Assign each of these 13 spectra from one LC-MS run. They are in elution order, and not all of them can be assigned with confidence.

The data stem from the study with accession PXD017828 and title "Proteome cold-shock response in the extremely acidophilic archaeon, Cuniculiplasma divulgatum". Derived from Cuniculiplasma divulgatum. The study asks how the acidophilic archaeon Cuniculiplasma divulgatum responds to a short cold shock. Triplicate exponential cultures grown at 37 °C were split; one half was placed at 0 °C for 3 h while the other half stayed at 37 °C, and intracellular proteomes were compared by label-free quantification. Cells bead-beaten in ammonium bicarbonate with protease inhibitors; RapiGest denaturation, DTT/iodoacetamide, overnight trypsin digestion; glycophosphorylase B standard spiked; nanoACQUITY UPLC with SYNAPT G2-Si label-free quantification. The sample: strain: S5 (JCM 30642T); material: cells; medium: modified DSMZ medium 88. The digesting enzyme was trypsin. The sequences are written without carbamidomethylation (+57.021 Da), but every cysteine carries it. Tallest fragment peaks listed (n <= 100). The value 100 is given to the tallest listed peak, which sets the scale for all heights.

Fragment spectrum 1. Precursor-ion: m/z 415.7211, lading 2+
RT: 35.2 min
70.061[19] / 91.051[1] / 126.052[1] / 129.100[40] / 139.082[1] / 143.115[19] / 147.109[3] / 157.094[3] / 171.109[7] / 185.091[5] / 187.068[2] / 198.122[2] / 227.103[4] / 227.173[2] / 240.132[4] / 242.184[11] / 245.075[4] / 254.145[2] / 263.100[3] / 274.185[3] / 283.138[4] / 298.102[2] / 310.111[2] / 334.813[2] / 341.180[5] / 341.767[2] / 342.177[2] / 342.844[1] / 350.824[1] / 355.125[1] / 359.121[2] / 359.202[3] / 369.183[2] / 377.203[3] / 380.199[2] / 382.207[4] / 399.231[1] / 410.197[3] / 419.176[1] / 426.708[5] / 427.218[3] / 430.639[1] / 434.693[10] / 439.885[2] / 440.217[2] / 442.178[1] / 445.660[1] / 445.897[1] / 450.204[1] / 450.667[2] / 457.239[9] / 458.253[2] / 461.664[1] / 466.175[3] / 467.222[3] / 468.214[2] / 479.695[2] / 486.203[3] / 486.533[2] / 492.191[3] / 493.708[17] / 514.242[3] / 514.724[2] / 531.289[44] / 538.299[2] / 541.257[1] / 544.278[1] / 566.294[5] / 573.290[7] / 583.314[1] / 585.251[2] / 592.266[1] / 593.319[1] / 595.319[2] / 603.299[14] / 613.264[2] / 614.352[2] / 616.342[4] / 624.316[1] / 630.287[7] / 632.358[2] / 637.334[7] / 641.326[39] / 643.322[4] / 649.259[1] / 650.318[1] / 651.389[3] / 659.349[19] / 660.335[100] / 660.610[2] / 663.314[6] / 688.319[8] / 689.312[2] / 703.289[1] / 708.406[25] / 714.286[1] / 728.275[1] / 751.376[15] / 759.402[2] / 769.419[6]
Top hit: unknown

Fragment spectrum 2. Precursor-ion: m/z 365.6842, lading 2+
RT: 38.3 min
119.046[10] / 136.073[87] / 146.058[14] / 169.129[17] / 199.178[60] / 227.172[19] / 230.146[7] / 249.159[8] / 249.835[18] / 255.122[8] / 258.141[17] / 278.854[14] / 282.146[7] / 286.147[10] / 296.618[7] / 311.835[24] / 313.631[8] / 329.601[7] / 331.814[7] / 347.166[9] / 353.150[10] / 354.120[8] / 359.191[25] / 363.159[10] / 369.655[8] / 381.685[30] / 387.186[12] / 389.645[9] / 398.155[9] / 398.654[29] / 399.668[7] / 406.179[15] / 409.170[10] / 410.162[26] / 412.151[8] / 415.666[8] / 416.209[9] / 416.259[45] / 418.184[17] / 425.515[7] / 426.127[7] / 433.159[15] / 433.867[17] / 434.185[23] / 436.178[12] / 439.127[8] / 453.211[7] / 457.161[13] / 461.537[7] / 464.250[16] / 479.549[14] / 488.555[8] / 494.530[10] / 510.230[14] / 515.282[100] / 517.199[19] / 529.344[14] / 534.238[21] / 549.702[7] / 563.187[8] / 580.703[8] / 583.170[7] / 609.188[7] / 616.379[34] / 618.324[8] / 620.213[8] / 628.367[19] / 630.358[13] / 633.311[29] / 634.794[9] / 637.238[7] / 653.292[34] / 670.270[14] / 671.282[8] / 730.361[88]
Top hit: unknown

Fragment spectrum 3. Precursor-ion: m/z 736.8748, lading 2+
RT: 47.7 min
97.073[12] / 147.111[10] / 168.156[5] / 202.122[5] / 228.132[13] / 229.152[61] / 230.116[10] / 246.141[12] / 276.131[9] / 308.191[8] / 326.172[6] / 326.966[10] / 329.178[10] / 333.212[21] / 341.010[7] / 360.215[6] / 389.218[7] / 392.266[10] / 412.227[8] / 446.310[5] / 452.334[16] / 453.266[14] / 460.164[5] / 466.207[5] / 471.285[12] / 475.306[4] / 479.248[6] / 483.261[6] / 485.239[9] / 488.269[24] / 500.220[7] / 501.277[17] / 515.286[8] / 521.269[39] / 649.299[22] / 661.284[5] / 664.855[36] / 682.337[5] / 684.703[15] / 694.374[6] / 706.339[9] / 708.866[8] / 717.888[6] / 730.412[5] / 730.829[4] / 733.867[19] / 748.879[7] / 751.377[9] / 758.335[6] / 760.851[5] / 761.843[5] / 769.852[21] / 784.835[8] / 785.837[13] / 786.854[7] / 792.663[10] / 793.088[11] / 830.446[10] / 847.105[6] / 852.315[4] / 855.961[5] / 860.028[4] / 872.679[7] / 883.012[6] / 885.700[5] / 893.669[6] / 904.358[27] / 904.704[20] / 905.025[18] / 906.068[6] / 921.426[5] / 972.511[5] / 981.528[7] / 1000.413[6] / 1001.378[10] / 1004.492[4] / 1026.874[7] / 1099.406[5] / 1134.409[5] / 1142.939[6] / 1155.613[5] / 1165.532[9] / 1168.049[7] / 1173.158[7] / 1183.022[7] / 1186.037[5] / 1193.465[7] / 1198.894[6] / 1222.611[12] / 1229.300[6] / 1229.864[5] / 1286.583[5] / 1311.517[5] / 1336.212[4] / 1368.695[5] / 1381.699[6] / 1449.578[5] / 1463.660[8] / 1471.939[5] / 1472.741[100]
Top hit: no peptide assigned

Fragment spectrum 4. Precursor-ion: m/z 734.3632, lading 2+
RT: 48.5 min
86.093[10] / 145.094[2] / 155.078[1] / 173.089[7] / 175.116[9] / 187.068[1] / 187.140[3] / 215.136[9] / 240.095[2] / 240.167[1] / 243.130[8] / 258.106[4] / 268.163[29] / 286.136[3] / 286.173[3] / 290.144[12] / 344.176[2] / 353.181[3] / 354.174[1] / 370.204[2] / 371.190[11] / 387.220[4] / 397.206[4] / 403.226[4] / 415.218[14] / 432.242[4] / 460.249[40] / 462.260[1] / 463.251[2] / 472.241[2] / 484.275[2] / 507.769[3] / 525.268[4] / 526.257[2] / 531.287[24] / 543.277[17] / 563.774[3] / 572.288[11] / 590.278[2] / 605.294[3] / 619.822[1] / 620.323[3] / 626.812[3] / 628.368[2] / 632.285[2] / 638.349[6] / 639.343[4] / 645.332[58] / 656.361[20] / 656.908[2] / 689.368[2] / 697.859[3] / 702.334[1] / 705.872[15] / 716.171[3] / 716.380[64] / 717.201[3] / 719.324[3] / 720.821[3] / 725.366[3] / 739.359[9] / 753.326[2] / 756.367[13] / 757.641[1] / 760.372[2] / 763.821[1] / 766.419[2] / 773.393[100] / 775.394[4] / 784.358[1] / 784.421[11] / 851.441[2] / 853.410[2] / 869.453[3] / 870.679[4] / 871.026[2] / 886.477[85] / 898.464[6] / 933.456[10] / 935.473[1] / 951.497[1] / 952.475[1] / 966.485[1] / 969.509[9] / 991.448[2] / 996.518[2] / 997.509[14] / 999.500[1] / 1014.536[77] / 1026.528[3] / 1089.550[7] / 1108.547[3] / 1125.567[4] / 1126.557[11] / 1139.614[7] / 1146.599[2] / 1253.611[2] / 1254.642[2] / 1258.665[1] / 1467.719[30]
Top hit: none found

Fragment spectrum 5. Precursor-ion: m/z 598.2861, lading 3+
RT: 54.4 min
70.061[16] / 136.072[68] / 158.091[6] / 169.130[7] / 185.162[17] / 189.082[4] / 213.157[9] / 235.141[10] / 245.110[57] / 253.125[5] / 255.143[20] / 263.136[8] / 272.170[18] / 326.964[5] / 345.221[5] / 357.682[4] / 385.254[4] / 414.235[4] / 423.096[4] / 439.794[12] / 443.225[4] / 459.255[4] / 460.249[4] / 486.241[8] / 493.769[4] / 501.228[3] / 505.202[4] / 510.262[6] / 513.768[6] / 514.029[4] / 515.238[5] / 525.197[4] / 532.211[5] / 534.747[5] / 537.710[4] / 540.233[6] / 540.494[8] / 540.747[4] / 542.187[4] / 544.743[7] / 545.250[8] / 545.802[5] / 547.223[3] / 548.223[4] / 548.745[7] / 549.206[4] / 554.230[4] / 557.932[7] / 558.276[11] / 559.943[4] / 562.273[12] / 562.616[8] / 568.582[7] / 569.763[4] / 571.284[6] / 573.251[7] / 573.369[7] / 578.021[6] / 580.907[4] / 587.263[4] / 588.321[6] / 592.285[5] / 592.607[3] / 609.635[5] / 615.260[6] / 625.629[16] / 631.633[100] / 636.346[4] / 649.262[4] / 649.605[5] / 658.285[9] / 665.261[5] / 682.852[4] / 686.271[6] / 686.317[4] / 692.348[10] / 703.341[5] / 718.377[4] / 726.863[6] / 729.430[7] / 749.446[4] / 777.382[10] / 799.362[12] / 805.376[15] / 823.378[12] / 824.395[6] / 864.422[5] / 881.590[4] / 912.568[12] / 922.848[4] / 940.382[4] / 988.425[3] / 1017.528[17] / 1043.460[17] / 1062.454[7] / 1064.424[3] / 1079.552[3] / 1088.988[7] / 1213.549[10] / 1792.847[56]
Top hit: no reliable match

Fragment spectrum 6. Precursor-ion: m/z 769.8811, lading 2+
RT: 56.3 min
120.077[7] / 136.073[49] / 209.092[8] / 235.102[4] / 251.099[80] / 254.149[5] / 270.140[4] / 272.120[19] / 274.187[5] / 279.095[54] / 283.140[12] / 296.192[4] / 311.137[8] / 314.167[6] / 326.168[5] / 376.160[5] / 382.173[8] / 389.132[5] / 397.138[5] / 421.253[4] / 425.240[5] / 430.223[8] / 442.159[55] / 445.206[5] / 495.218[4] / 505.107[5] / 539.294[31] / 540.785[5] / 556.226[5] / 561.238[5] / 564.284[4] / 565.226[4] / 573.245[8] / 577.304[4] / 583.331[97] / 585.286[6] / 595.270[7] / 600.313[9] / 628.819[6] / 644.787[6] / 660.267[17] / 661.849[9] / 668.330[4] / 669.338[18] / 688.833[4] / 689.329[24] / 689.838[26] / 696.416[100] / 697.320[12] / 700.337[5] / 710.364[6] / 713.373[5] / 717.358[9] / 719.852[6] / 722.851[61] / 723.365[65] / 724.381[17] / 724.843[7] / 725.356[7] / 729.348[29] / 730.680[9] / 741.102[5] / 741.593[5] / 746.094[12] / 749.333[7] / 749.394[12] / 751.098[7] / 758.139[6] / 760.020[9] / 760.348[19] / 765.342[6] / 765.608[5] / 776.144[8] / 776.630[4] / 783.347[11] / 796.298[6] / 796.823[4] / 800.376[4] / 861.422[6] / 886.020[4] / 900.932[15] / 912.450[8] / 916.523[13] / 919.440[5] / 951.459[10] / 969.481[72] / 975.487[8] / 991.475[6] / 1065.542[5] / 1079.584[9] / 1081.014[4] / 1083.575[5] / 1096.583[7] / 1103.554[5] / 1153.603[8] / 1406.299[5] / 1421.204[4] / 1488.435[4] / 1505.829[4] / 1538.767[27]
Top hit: unassigned

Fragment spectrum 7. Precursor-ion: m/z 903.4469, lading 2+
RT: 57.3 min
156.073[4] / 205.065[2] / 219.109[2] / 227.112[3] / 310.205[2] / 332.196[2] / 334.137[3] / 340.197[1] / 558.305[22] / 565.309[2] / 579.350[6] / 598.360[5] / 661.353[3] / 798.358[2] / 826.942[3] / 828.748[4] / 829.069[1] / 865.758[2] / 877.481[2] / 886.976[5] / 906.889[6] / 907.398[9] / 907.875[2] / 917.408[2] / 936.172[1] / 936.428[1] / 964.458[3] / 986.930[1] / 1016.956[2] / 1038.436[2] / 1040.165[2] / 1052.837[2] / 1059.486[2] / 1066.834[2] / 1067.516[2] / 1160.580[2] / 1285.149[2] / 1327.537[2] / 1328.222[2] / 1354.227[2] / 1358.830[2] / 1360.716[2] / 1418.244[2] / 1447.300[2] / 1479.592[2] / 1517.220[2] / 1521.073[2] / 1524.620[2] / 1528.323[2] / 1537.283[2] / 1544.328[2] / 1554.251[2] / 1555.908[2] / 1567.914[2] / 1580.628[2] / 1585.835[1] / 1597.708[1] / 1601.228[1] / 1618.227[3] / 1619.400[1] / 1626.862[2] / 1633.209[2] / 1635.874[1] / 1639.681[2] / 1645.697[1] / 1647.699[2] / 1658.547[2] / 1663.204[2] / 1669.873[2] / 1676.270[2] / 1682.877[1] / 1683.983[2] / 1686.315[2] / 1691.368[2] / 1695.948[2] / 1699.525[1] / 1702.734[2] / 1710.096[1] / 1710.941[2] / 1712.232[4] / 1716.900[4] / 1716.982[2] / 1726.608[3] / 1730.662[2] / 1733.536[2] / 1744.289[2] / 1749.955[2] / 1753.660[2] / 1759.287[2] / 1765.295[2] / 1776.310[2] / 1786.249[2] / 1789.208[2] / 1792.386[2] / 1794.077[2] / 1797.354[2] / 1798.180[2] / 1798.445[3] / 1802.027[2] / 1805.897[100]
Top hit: INSMSIEEQISLANEK
Estimated probability: 35%
Other candidates: none of these - 65%
Interpreted peaks: y6 661.35; y10 1160.58; y12 1360.72; precursor 1805.90

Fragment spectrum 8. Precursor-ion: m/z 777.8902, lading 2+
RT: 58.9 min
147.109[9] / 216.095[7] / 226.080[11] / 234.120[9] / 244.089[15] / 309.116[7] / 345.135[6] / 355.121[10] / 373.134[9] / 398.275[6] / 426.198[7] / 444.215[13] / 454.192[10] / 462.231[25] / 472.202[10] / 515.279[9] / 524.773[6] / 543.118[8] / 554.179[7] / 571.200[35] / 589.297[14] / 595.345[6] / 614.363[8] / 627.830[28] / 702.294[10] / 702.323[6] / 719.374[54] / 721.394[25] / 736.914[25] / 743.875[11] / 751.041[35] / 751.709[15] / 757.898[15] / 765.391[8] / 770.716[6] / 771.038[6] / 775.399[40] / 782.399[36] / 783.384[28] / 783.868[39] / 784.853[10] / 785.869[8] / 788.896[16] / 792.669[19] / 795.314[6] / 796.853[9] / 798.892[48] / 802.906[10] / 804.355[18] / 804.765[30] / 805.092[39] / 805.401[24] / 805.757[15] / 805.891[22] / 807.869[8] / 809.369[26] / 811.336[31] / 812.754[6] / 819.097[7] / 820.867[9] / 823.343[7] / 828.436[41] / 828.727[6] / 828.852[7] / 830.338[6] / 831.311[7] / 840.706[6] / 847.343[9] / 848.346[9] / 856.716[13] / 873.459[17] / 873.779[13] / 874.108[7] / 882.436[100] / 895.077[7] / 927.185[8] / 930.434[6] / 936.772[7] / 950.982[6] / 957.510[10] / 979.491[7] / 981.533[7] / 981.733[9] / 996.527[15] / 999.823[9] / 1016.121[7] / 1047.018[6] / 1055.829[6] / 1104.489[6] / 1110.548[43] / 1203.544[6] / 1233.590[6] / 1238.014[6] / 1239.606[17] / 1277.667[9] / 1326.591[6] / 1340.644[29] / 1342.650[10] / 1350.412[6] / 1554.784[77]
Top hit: unknown

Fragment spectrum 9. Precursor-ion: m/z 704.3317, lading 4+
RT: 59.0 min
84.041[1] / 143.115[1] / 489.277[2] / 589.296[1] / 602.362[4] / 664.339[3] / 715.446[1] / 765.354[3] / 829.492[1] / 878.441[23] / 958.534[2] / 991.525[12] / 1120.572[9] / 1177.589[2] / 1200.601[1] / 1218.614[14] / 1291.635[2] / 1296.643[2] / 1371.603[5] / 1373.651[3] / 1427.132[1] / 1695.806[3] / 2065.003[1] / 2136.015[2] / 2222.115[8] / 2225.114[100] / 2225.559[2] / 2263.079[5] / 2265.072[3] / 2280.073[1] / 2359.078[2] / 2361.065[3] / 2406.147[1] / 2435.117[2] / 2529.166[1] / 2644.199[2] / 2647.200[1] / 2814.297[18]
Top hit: GLDGISDQQIEYHFETHYNGYVTK
Estimated probability: 55%
Other candidates: none of these - 45%
Interpreted peaks: y6-NH3 664.34; y19 2359.08; y21 2529.17; y22 2644.20; precursor 2814.30

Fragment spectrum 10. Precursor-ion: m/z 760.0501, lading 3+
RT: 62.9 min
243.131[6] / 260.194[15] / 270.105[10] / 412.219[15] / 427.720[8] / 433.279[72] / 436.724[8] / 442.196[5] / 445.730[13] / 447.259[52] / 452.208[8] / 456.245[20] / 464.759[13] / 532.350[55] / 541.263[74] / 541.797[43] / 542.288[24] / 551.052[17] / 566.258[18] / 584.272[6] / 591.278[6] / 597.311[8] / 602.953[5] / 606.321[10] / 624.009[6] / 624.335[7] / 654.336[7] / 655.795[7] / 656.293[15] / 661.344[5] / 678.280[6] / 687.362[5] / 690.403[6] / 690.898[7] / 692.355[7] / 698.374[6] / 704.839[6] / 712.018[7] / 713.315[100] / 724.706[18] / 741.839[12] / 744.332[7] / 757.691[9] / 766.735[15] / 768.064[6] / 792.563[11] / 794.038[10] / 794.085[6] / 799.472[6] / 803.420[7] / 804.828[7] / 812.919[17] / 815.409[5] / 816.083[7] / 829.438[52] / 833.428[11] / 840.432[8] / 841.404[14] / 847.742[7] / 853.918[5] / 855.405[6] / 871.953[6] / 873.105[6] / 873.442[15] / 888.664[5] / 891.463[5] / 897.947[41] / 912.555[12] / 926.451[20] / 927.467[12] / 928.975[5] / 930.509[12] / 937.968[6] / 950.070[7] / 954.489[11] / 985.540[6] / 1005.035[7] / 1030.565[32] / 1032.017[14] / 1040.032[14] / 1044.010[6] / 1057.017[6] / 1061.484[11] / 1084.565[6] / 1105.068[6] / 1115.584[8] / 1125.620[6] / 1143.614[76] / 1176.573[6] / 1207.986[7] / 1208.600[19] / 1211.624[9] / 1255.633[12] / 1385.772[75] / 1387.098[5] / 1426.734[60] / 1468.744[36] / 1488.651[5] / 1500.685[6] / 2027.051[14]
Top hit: no peptide assigned

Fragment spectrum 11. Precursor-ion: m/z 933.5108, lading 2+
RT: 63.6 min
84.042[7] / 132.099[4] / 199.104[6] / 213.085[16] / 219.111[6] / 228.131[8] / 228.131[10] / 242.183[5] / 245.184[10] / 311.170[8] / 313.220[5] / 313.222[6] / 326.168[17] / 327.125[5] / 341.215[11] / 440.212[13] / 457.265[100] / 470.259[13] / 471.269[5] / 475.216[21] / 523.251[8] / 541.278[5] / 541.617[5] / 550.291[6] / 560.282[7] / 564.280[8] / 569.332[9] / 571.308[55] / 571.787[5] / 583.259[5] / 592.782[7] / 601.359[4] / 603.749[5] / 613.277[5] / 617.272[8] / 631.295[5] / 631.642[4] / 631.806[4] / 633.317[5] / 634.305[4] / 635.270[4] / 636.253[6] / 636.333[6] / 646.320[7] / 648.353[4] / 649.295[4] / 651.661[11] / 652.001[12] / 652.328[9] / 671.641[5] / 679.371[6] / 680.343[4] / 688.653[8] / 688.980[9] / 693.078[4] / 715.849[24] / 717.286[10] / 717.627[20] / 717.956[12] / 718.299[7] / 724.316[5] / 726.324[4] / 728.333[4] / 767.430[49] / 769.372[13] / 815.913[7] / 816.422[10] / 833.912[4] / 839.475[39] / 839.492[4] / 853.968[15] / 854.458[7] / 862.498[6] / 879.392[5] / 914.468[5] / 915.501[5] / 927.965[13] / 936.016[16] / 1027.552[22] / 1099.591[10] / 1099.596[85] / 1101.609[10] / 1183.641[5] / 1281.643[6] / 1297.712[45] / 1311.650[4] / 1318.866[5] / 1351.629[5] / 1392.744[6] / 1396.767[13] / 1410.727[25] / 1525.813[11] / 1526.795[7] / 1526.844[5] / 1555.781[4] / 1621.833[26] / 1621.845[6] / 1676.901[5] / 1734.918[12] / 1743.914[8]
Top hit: no peptide assigned

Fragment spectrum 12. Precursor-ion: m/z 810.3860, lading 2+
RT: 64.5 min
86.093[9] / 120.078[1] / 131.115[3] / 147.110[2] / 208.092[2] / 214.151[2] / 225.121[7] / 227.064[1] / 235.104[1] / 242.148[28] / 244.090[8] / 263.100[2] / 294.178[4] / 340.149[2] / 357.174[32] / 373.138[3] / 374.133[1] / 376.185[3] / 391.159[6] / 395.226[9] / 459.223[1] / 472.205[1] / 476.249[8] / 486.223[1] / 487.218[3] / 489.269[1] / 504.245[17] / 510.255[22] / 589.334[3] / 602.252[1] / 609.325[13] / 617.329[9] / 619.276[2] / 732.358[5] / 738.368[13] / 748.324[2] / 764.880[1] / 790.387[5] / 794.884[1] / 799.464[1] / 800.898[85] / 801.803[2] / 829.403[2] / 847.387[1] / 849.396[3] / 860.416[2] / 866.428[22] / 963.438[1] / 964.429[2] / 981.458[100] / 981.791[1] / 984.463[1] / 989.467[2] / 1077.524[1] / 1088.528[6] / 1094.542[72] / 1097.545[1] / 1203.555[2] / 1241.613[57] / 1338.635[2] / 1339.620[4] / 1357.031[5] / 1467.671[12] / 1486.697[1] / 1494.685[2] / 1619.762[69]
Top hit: unassigned

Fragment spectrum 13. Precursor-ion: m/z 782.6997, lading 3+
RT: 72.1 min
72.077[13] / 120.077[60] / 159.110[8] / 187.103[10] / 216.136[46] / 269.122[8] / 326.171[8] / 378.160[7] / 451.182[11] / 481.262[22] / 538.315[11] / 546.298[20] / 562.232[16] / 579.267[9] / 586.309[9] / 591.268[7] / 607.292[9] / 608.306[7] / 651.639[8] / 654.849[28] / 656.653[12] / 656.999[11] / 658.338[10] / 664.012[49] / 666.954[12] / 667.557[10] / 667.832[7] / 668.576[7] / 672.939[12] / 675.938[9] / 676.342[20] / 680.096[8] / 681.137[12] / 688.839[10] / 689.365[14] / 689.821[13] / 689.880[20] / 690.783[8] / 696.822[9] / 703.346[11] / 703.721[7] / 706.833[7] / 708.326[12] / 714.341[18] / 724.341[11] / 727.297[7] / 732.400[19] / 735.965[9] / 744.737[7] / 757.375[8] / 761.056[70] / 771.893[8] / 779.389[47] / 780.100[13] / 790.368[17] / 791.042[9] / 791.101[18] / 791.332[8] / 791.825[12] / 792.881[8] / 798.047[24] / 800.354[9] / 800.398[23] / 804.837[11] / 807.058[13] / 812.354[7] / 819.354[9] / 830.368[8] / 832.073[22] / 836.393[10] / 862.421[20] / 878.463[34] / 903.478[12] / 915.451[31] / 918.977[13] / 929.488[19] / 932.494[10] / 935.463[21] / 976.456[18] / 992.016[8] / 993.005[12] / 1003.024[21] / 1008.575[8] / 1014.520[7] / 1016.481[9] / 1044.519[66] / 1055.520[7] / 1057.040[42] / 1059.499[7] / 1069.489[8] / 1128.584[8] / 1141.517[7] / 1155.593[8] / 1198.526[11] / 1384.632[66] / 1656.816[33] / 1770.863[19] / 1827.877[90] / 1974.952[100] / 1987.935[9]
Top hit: none found